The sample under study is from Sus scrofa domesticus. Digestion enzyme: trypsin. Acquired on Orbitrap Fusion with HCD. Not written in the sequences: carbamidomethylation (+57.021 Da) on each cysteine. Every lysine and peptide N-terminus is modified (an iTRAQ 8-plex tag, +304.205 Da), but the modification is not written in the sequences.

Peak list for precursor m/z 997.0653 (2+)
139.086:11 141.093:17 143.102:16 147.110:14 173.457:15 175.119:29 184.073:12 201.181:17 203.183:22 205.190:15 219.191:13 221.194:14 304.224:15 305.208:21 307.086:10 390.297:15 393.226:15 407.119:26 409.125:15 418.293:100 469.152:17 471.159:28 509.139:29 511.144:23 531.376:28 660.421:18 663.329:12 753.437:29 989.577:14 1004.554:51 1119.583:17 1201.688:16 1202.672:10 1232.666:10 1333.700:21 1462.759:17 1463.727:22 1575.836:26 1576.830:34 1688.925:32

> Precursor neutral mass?
Computed: 1992.116 Da. Method: (m/z − 1.00728) × 2.

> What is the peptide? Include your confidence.
LLETIDQLQLEFAR [near certain]

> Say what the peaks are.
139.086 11 n/a
141.093 17 n/a
143.102 16 n/a
147.110 14 n/a
173.457 15 n/a
175.119 29 y1
184.073 12 n/a
201.181 17 n/a
203.183 22 n/a
205.190 15 n/a
219.191 13 n/a
221.194 14 n/a
304.224 15 n/a
305.208 21 n/a
307.086 10 n/a
390.297 15 a1
393.226 15 y3
407.119 26 n/a
409.125 15 n/a
418.293 100 b1
469.152 17 n/a
471.159 28 n/a
509.139 29 n/a
511.144 23 n/a
531.376 28 b2
660.421 18 b3
663.329 12 n/a
753.437 29 n/a
989.577 14 b6
1004.554 51 y8
1119.583 17 y9
1201.688 16 n/a
1202.672 10 n/a
1232.666 10 y10
1333.700 21 y11
1462.759 17 y12
1463.727 22 n/a
1575.836 26 y13
1576.830 34 y13 iso1
1688.925 32 n/a